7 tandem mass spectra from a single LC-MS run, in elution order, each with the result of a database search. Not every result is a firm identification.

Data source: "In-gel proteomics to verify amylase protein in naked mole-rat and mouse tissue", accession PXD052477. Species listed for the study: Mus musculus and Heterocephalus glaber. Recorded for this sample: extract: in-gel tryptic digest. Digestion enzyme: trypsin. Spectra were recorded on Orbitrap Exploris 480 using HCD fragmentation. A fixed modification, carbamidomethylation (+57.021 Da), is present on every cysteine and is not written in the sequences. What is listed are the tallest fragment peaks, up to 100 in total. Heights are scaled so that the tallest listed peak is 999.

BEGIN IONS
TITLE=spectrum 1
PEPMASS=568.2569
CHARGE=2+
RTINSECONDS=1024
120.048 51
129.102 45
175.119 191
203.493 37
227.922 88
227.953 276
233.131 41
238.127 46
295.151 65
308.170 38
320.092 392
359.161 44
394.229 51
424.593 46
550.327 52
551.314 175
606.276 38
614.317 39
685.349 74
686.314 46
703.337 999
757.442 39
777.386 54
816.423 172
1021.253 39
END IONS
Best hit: GDM(ox)LPNSTER (90%)
Explained peaks: y_1 175.119, y_6 703.337, y_7 816.423, b_3 320.092, y_6-NH3 686.314

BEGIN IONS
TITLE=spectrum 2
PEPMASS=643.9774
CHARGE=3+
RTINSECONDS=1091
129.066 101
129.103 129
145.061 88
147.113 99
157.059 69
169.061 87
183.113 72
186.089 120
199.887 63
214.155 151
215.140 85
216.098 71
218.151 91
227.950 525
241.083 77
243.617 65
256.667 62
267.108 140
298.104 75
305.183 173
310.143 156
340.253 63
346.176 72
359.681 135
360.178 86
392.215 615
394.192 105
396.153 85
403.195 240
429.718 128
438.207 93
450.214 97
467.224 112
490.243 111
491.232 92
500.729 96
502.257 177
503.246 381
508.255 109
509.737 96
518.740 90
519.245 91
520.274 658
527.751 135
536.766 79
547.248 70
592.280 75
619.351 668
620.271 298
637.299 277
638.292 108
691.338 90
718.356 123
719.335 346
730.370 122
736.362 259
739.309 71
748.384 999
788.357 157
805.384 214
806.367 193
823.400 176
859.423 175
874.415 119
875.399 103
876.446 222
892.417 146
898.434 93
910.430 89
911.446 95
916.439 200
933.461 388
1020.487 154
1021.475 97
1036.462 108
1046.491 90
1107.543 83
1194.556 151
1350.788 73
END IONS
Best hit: QIEHEVSSSGQEVQSSAK (99%)
Explained peaks: y_1 147.113, y_2 218.151, y_3 305.183, y_4 392.215, y_5 520.274, y_6 619.351, y_7 748.384, y_8 876.446, y_9 933.461, y_10 1020.487, y_11 1107.543, y_12 1194.556, b_4 508.255, b_5 637.299, b_6 736.362, b_7 823.400, b_8 910.430, b_10^2+ 527.751, b_17^2+ 892.417, y_1-H2O 129.103, y_5-H2O 502.257, y_5-NH3 503.246, y_7-H2O 730.370, y_8-NH3 859.423, y_8-H2O^2+ 429.718, y_9-NH3 916.439, b_4-H2O 490.243, b_4-NH3 491.232, b_5-NH3 620.271, b_5-H2O^2+ 310.143, b_6-H2O 718.356, b_6-NH3 719.335, b_6-H2O^2+ 359.681, b_6-NH3^2+ 360.178, b_7-H2O 805.384, b_7-NH3 806.367, b_7-H2O^2+ 403.195, b_10-H2O 1036.462, b_10-H2O^2+ 518.740, a_2 214.155, parent-NH3^3+ 638.292, int(SG) 145.061, int(GQ) 186.089, int(QS) 216.098, int(EH) 267.108, int(EHE) 396.153, b_10-H2O^2+ iso1 519.245

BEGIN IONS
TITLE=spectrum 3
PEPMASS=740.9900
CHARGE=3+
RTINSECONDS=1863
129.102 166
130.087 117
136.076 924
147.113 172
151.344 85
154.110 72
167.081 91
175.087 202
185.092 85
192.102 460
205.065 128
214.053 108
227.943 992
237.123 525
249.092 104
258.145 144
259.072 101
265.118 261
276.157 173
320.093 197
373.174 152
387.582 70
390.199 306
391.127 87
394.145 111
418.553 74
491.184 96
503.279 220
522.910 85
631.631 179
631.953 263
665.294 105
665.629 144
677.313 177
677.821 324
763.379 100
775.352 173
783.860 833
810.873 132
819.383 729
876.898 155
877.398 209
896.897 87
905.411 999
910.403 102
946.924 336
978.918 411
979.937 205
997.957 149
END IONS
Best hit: YTM(ox)GDAPDFDRSQW(diox)LNEK (80%)
Explained peaks: y_1 147.113, y_2 276.157, y_3 390.199, y_4 503.279, y_10^2+ 677.821, y_12^2+ 783.860, y_13^2+ 819.383, y_14^2+ 876.898, y_15^2+ 905.411, y_16^2+ 978.918, b_2 265.118, y_1-H2O 129.102, y_1-NH3 130.087, y_2-H2O 258.145, y_3-NH3 373.174, y_12-NH3^2+ 775.352, y_13-NH3^2+ 810.873, y_15-NH3^2+ 896.897, y_16-CH4SO^2+ 946.924, b_3-H2O 394.145, a_2 237.123, int(M(ox)G) 205.065, int(TM(ox)) 249.092, int(M(ox)GD) 320.093, int(M(ox)GDA) 391.127, imm Y 136.076, y_14^2+ iso1 877.398

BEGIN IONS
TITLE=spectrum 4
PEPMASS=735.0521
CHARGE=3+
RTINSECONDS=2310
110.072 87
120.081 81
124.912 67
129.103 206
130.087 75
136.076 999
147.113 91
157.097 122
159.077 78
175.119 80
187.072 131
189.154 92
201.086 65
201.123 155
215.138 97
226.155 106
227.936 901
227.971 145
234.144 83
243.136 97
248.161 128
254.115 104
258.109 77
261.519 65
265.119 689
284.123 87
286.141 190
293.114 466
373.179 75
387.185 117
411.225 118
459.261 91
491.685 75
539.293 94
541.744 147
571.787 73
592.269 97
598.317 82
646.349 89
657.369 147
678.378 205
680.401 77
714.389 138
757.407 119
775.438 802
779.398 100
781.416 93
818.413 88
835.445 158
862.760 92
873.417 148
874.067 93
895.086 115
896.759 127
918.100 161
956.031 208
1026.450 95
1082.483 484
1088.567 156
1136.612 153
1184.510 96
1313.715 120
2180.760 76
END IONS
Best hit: YEAGILENPKNQAPPGLYTK (99%)
Explained peaks: y_1 147.113, y_2 248.161, y_3 411.225, y_6 678.378, y_7 775.438, y_10 1088.567, y_12 1313.715, y_12^2+ 657.369, y_13^2+ 714.389, y_15^2+ 835.445, y_18^2+ 956.031, b_2 293.114, y_1-H2O 129.103, y_1-NH3 130.087, a_2 265.119, int(EA) 201.086, int(LE-CO) 215.138, int(PK) 226.155, int(LE) 243.136, int(EAG) 258.109, int(PKNQA) 539.293, imm Y 136.076

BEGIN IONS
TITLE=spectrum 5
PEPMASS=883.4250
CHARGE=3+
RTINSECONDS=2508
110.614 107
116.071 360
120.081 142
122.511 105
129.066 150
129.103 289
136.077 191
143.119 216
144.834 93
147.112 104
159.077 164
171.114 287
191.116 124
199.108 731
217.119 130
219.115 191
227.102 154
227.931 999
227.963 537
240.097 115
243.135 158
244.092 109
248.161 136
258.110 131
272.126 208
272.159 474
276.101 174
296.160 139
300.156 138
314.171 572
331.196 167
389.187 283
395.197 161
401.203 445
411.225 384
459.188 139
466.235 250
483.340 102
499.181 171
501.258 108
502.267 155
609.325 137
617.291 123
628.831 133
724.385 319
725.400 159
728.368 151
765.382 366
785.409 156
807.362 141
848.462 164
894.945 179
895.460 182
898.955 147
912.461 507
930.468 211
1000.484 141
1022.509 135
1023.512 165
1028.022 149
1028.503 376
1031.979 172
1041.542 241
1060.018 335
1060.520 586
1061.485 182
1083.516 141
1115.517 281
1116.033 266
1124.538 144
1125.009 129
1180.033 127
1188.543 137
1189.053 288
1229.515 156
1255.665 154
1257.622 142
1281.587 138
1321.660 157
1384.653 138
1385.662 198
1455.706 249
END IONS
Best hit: TGIEQGSDAGYLAESQKFGELAM(ox)TK at M+1 (95%)
Explained peaks: y_1 147.112, y_2 248.161, y_3 395.197, y_4 466.235, y_7 765.382, y_8 912.461, y_12 1384.653, y_13 1455.706, y_13^2+ 728.368, y_16^2+ 894.945, y_17^2+ 930.468, y_20^2+ 1060.018, y_22^2+ 1188.543, b_2 159.077, b_3 272.159, b_4 401.203, y_1-H2O 129.103, y_2-NH3^2+ 116.071, y_3-CH4SO 331.196, y_9-NH3 1023.512, y_21-NH3^2+ 1115.517, y_22-NH3^2+ 1180.033, int(DAG) 244.092, int(LAE-H2O) 296.160, int(GIE) 300.156, int(LAE) 314.171, imm F 120.081, imm Y 136.077, y_20^2+ iso1 1060.520, y_22^2+ iso1 1189.053, y_12 iso1 1385.662

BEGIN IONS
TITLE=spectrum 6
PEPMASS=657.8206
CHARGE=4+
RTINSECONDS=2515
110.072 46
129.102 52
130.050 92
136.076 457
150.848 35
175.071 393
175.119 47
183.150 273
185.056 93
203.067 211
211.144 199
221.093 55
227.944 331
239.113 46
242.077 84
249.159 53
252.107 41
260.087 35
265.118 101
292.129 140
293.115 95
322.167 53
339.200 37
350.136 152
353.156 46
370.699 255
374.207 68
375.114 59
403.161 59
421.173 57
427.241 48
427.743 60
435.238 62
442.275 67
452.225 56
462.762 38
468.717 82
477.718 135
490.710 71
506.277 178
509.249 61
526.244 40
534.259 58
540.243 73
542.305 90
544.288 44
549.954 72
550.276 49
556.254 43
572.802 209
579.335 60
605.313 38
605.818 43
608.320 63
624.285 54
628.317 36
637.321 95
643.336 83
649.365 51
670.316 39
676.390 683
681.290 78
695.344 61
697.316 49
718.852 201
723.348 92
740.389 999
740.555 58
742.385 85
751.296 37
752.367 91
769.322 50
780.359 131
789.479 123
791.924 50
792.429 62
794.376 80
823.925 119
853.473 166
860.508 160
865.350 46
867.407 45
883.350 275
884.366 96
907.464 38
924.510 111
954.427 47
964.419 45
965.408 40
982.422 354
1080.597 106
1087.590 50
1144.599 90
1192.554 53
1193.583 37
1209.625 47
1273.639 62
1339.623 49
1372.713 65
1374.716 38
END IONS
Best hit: DSGDGVTHNVPIYEGYALPHAIM(ox)R (99%)
Explained peaks: y_1 175.119, y_3 435.238, y_4 506.277, y_5 643.336, y_5^2+ 322.167, y_6 740.389, y_6^2+ 370.699, y_7 853.473, y_7^2+ 427.241, y_8 924.510, y_8^2+ 462.762, y_9 1087.590, y_9^2+ 544.288, y_10 1144.599, y_10^2+ 572.802, y_11 1273.639, y_11^2+ 637.321, y_12^2+ 718.852, y_14^2+ 823.925, b_2 203.067, b_3 260.087, b_4 375.114, b_8 769.322, b_9 883.350, b_10 982.422, b_11^2+ 540.243, b_12 1192.554, y_4-CH4SO 442.275, y_5-CH4SO 579.335, y_6-CH4SO 676.390, y_6-NH3 723.348, y_7-CH4SO 789.479, y_8-CH4SO 860.508, y_10-CH4SO 1080.597, y_11-H2O^2+ 628.317, y_14-CH4SO^2+ 791.924, b_2-H2O 185.056, b_3-H2O 242.077, b_8-H2O 751.296, b_9-H2O 865.350, b_10-H2O 964.419, b_10-NH3 965.408, a_2 175.071, a_10 954.427, int(PI-CO) 183.150, int(PI) 211.144, int(GY) 221.093, int(TH) 239.113, int(HN) 252.107, int(YE-CO) 265.118, int(GYA) 292.129, int(YE) 293.115, int(YEG) 350.136, int(THN) 353.156, int(PIY) 374.207, int(EGYA) 421.173, int(VTHN) 452.225, imm H 110.072, imm Y 136.076, y_14-CH4SO^2+ iso1 792.429

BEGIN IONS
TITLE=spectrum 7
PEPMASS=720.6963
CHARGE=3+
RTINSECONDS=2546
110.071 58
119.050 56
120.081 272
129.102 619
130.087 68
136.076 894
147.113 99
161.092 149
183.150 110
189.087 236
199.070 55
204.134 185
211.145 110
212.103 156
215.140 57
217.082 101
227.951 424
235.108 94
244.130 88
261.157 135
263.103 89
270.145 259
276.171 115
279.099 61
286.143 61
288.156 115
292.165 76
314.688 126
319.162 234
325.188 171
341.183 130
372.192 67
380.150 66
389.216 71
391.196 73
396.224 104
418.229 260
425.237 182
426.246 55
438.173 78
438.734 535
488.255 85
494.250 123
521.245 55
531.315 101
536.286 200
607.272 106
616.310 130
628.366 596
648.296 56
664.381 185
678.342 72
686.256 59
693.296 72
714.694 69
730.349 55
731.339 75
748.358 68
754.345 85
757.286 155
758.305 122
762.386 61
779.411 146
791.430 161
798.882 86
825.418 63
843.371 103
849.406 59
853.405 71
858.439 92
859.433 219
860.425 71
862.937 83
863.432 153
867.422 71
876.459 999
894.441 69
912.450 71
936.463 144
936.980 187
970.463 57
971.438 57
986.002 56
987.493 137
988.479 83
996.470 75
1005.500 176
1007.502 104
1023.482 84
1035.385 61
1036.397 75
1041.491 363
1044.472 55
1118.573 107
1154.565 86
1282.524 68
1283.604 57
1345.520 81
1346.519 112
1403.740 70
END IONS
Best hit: TSVFKDFSELEPDKFQNK at M+1 (99%)
Explained peaks: y_1 147.113, y_2 261.157, y_3 389.216, y_4 536.286, y_5 664.381, y_6 779.411, y_7 876.459, y_7^2+ 438.734, y_8 1005.500, y_9 1118.573, y_13^2+ 798.882, y_14^2+ 862.937, y_15^2+ 936.463, y_16^2+ 986.002, b_2 189.087, b_3 288.156, b_6 678.342, b_7 825.418, b_8 912.450, b_9 1041.491, b_9^2+ 521.245, b_10 1154.565, b_11 1283.604, b_13^2+ 748.358, y_1-H2O 129.102, y_1-NH3 130.087, y_2-NH3 244.130, y_3-NH3 372.192, y_6-NH3 762.386, y_7-H2O 858.439, y_7-NH3 859.433, y_8-H2O 987.493, y_8-NH3 988.479, y_8-H2O^2+ 494.250, b_3-H2O 270.145, b_8-H2O 894.441, b_9-H2O 1023.482, a_2 161.092, parent-NH3^3+ 714.694, int(SE-H2O) 199.070, int(SE) 217.082, int(FS) 235.108, int(DF) 263.103, int(FK) 276.171, int(PDK) 341.183, int(FKD) 391.196, int(PDKF) 488.255, int(PDKFQ) 616.310, int(PDKFQN) 730.349, imm F 120.081, y_14^2+ iso1 863.432